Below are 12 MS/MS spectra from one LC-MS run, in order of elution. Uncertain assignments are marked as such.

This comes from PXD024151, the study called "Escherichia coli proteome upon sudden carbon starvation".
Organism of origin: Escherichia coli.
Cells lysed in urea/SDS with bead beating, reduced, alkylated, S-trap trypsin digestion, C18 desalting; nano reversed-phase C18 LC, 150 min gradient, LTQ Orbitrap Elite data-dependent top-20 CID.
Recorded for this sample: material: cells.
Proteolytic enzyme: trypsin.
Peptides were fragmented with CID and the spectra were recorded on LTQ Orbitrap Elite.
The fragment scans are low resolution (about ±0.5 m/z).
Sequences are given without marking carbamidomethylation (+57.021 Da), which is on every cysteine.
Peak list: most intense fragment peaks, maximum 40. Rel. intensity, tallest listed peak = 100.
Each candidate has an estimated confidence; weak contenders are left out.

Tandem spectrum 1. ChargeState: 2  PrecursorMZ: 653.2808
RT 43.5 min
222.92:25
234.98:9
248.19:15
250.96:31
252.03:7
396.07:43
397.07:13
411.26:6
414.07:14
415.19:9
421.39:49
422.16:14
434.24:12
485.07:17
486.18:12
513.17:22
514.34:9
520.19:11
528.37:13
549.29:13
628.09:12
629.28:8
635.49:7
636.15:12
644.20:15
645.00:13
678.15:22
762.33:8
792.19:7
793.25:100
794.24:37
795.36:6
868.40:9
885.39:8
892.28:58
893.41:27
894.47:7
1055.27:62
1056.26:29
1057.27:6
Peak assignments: nothing assigned
Peptide matches: unknown

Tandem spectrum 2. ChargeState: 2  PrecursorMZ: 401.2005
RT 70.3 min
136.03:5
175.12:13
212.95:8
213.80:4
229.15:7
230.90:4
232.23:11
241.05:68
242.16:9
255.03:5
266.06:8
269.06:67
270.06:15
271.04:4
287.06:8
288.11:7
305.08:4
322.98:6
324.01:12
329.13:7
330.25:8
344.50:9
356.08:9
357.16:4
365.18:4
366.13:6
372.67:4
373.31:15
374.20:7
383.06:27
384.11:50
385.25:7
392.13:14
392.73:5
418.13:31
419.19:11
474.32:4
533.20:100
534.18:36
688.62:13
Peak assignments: nothing assigned
Peptide matches: unassigned

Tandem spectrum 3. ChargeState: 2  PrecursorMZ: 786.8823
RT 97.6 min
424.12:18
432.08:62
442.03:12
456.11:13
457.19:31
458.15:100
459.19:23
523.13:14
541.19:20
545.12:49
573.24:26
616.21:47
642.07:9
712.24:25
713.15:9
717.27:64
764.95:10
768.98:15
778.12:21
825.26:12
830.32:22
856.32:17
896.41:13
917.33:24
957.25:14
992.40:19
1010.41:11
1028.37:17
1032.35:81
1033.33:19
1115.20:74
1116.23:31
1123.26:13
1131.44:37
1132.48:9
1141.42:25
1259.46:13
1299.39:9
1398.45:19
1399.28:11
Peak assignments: nothing assigned
Peptide matches: no confident match

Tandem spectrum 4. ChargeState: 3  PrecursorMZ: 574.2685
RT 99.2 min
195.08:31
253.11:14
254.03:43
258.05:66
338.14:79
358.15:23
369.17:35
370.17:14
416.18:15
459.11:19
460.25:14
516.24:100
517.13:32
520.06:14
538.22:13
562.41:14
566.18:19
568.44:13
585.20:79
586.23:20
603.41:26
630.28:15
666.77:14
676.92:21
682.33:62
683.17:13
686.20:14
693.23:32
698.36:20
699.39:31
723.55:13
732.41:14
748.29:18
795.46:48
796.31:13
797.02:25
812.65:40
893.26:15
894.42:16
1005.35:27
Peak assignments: nothing assigned
Peptide matches: none found

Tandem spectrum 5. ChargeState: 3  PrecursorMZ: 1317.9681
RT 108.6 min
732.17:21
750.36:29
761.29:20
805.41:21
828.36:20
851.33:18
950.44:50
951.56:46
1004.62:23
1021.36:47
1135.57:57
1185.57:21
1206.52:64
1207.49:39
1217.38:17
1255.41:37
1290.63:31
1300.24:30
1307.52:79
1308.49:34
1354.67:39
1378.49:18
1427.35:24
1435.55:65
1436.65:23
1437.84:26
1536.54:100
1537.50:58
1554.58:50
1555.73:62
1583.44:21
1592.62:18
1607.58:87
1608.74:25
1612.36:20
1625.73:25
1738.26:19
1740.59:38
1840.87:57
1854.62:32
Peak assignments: nothing assigned
Peptide matches: none found

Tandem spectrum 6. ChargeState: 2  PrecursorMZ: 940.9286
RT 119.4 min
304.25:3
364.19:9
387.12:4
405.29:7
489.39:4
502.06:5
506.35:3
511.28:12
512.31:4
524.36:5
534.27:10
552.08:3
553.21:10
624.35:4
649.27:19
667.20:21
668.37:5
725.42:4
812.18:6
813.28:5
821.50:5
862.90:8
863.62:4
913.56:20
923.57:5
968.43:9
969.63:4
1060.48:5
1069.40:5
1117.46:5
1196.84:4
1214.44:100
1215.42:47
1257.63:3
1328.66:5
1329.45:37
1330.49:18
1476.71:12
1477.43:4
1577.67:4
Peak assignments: nothing assigned
Peptide matches: no confident match

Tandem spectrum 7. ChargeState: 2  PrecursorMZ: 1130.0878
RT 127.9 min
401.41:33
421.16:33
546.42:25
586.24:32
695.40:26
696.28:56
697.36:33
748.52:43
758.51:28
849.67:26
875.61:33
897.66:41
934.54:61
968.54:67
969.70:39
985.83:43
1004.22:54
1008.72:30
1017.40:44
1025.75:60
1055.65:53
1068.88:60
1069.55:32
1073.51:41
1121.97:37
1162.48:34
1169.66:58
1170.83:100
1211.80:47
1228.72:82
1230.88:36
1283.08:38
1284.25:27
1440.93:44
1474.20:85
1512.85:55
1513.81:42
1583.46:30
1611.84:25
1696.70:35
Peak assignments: nothing assigned
Peptide matches: unknown

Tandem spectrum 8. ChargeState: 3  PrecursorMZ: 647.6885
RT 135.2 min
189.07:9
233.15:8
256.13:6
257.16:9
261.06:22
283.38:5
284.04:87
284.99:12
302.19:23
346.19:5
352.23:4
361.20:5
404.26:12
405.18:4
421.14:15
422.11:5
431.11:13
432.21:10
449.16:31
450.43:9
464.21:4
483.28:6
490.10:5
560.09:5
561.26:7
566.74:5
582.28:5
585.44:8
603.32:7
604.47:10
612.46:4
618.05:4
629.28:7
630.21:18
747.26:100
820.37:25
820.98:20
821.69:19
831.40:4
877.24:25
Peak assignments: y3 +NGR at 346.19 | y4 +H at 483.28 | y5 +V at 582.28 | y14^2 at 747.26 | y15^2 +F at 820.37 | y16^2 +I at 877.24 | b2 +ST at 189.07 | b3 +I at 302.19 | b4 +F at 449.16 | b3-18 at 284.04 | b4-18 at 431.11 | a4 at 421.14
Peptide matches: {"STIFPNMIGLTIAVHNGR": 0.90}
Error: +6.9 ppm | Bond coverage: 6 of 17

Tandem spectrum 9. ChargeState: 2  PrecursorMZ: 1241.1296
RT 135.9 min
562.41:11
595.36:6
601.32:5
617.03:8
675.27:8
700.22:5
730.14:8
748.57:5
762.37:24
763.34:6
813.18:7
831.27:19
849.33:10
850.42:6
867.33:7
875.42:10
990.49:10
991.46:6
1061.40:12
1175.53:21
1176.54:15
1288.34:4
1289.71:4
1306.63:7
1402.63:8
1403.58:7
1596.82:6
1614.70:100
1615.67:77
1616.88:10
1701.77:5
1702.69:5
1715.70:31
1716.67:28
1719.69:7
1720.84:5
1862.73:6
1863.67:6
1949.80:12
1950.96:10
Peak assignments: nothing assigned
Peptide matches: not identified

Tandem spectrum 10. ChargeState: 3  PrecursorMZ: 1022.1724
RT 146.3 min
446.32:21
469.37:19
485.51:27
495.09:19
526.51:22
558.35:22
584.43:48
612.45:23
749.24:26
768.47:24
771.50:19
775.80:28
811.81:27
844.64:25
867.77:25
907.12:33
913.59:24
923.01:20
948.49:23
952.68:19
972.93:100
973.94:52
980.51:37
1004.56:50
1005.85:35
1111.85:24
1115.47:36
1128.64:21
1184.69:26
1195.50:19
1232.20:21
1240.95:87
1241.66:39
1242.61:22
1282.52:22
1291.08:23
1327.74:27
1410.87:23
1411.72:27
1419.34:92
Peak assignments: y22^2 at 1240.95 | y23^2 +V at 1291.08 | y25^3 +DA at 923.01 | y26^2 +A at 1419.34 | y22-18^2 at 1232.20 | b10-17 at 980.51 | b12-18 at 1195.50 | b6 or y15^3 at 584.43 | y6-18 or b8-17 at 768.47
Peptide matches: {"NIADAVNSVLTDTIADM[Oxidation]SQDTSIHEFIK": 0.50, "something else": 0.50}

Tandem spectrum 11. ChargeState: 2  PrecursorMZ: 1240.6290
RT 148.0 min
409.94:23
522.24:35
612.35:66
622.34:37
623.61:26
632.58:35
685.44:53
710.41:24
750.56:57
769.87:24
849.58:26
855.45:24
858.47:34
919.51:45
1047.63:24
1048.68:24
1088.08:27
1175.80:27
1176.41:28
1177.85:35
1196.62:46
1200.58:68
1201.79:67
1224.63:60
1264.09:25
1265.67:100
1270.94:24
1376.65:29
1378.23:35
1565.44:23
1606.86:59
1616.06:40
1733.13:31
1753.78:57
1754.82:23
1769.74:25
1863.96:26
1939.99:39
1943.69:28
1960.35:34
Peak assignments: y4 at 522.24 | y8 at 919.51 | y9 +Q at 1047.63 | y11^2 +SE at 632.58 | y12 +L at 1376.65 | b6-17 at 612.35 | b7-18 at 710.41 | b8-17 at 858.47 | b11-17 at 1200.58 | y10 or y21^2 at 1176.41
Peptide matches: {"EQGINSVFTQLSEQGIQVLSM[Oxidation]R": 0.90}
Error: +2.3 ppm | Bond coverage: 5 of 21

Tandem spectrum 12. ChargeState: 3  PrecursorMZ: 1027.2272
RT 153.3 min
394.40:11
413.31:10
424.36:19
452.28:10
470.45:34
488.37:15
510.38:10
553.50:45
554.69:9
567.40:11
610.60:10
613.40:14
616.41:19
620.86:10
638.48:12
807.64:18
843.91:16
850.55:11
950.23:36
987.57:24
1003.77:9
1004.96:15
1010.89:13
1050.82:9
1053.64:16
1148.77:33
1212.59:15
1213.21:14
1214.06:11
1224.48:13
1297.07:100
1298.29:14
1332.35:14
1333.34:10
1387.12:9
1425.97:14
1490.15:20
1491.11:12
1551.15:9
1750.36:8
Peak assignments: y5 at 553.50 | y9 at 987.57 | y13 at 1387.12 | y23^2 at 1212.59 | y25^2 +PA at 1297.07 | y26^2 +A at 1332.35 | y28^3 +PS at 950.23 | y29^2 +M at 1490.15 | b5 at 488.37 | b5-18 at 470.45 | b6-18 at 567.40 | b7-18 at 638.48 | b9-18 at 850.55 | y5 isotope at 554.69
Peptide matches: {"TMPSAPAPDGLPSETQIAQSLAHLLPPVLK": 0.60, "something else": 0.40}